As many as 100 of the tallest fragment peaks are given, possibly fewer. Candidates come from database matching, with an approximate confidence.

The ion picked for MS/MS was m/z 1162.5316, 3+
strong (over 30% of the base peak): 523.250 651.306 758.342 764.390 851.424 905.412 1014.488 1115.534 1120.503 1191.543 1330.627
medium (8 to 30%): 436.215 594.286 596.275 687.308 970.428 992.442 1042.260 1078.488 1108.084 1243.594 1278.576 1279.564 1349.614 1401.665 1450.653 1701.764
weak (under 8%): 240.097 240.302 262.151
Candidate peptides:
1. [+57.0215]-RQESEAFSQASATSYQQQASQTYSLGASSSSR: 60%
2. another sequence or form: 40%
Measured neutral mass: 3484.573 Da
Peak labels:
262.151 y(2)
436.215 y(4)
523.250 y(5)
594.286 y(6)
596.275 b(10) 2+
651.306 y(7)
687.308 b(5)
758.342 b(6)
764.390 y(8)
851.424 y(9)
905.412 b(7)
970.428 b(17)-NH3 2+
992.442 b(8)
1014.488 y(10)
1078.488 b(19) 2+
1115.534 y(11)
1120.503 b(9)
1191.543 b(10)
1243.594 y(12)
1278.576 b(11)
1330.627 y(13)
1349.614 b(12)
1401.665 y(14)
1450.653 b(13)

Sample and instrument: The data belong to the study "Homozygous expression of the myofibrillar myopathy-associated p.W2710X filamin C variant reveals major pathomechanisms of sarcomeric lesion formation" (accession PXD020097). The sample originates from Mus musculus. Sample details: material: soleus muscle fiber sarcoplasm, laser-microdissected; extract: tryptic digest. The peptides come from proteins digested with trypsin. Spectrometer: Q Exactive.